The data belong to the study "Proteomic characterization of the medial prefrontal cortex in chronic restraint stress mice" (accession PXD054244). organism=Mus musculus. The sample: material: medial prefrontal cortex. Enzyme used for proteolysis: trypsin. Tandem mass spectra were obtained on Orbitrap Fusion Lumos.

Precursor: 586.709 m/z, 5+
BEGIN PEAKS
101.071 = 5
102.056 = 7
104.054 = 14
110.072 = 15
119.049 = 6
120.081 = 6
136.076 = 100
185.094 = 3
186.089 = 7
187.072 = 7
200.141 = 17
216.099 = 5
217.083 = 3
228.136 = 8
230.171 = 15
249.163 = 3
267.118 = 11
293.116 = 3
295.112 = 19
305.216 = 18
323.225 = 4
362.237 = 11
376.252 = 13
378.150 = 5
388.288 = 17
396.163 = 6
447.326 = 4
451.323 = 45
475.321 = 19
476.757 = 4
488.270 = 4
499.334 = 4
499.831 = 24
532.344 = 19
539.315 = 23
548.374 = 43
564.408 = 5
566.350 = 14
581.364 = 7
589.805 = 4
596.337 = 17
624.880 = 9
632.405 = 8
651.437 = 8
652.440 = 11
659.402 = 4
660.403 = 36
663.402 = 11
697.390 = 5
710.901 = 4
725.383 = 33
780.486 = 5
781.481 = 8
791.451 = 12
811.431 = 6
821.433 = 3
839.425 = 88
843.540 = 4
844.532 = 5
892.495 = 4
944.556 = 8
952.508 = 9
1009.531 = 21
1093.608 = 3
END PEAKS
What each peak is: 451.323 is y1 | 566.350 is y2 | 499.831 is y3^2 | 581.364 is y4^2 | 624.880 is y5^2 | 710.901 is y7^2 | 362.237 is b1 | 475.321 is b2 | 532.344 is b3 | 660.403 is b4 | 791.451 is b5 | 892.495 is b6 | 447.326 is a2 | 632.405 is a4 | 101.071 is imm Q | 104.054 is imm M | 136.076 is imm Y | 305.216 is cleaved tag
Best hit: (tmtpro)-GLGQMTTNADTDGDSYK(tmtpro)DK(tmtpro) 99%
Elemental formula: C105[13C]21H204N26[15N]6O44S
Theoretical neutral mass: 2928.4957 Da
Bonds covered: 12 of 18
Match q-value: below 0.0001
Observed mass: 2928.509 Da
Residues the ladder does not order: T7-D12, G13-D14